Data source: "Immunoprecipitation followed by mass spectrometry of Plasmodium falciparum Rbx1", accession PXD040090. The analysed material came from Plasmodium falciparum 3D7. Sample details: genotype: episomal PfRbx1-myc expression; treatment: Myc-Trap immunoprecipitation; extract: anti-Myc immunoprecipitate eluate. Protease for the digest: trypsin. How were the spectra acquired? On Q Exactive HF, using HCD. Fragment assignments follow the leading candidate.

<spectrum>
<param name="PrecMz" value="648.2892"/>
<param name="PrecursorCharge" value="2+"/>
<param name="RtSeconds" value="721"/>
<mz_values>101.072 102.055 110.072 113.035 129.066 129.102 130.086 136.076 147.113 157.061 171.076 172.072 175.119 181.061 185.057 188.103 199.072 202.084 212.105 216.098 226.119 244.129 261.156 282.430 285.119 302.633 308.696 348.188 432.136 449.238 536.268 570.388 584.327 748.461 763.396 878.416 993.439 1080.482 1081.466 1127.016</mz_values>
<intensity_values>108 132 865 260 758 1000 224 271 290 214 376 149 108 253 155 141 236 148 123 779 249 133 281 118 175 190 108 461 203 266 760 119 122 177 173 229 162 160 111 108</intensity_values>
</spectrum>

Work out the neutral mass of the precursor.
It is 1294.564 Da, since (m/z − 1.00728) × 2 gives that value.

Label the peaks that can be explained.
147.113 → y1 +K
261.156 → y2 +N
348.188 → y3 +S
449.238 → y4 +T
536.268 → y5 +S
763.396 → y7 +NL
878.416 → y8 +D
1080.482 → y10 +SD
216.098 → b2 +TN
129.102 → y1-H2O
130.086 → y1-NH3
244.129 → y2-NH3
199.072 → b2-NH3
285.119 → b3-H2O
188.103 → a2
202.084 → internal NS
432.136 → internal NSDD

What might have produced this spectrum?
TNSDDNLSTSNK
Confidence: 99%